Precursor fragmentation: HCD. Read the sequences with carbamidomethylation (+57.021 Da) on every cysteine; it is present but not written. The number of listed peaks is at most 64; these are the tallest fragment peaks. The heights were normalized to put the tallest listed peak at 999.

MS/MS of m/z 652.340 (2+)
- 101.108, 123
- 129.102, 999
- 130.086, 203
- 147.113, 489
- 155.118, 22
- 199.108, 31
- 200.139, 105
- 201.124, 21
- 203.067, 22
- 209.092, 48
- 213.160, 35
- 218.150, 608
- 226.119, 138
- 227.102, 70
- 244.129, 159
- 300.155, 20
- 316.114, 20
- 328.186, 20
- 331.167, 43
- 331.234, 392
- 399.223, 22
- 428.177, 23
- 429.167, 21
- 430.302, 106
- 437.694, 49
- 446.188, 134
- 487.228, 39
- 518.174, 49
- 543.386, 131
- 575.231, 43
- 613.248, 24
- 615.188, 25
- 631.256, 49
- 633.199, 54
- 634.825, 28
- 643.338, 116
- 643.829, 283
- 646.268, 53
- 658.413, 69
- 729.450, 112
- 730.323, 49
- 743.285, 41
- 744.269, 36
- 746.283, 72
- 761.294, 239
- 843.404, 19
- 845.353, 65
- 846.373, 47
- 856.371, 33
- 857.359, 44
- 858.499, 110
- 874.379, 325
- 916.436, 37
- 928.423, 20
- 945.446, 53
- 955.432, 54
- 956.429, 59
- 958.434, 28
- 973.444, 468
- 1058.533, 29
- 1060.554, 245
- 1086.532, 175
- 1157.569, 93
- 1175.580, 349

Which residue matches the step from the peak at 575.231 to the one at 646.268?
The separation is 71.037, consistent with alanine (A) at residue mass 71.037.

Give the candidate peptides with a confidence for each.
KDSDEADLVLAK
Certainty: 0.99
Also possible: none close

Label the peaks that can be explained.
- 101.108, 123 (a1)
- 129.102, 999 (y1-H2O)
- 130.086, 203 (y1-NH3)
- 147.113, 489 (y1)
- 155.118, 22 (?)
- 199.108, 31 (?)
- 200.139, 105 (y2-H2O)
- 201.124, 21 (y2-NH3)
- 203.067, 22 (int. DS)
- 209.092, 48 (?)
- 213.160, 35 (int. LV)
- 218.150, 608 (y2)
- 226.119, 138 (b2-H2O)
- 227.102, 70 (b2-NH3)
- 244.129, 159 (b2)
- 300.155, 20 (int. ADL)
- 316.114, 20 (int. DEA)
- 328.186, 20 (int. DLV)
- 331.167, 43 (?)
- 331.234, 392 (y3)
- 399.223, 22 (int. ADLV)
- 428.177, 23 (b4-H2O)
- 429.167, 21 (?)
- 430.302, 106 (y4)
- 437.694, 49 (b8++)
- 446.188, 134 (b4)
- 487.228, 39 (b9++)
- 518.174, 49 (?)
- 543.386, 131 (y5)
- 575.231, 43 (b5)
- 613.248, 24 (?)
- 615.188, 25 (?)
- 631.256, 49 (?)
- 633.199, 54 (?)
- 634.825, 28 (?)
- 643.338, 116 (p-H2O++)
- 643.829, 283 (p-NH3++)
- 646.268, 53 (b6)
- 658.413, 69 (y6)
- 729.450, 112 (y7)
- 730.323, 49 (?)
- 743.285, 41 (b7-H2O)
- 744.269, 36 (b7-NH3)
- 746.283, 72 (?)
- 761.294, 239 (b7)
- 843.404, 19 (?)
- 845.353, 65 (?)
- 846.373, 47 (?)
- 856.371, 33 (b8-H2O)
- 857.359, 44 (b8-NH3)
- 858.499, 110 (y8)
- 874.379, 325 (b8)
- 916.436, 37 (?)
- 928.423, 20 (?)
- 945.446, 53 (a9)
- 955.432, 54 (b9-H2O)
- 956.429, 59 (b9-NH3)
- 958.434, 28 (?)
- 973.444, 468 (b9)
- 1058.533, 29 (a10)
- 1060.554, 245 (y10)
- 1086.532, 175 (b10)
- 1157.569, 93 (b11)
- 1175.580, 349 (y11)

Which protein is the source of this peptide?
Chromobox protein homolog 3 (CBX3, Q13185), residues 143 to 154.

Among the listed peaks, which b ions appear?
b2, b4, b5, b6, b7, b8, b9, b10 and b11.

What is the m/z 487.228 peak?
The ion observed at m/z 487.228 is b9++. It represents the first 9 residues (KDSDEADLV), charge 2+.

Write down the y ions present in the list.
y1, y2, y3, y4, y5, y6, y7, y8, y10 and y11.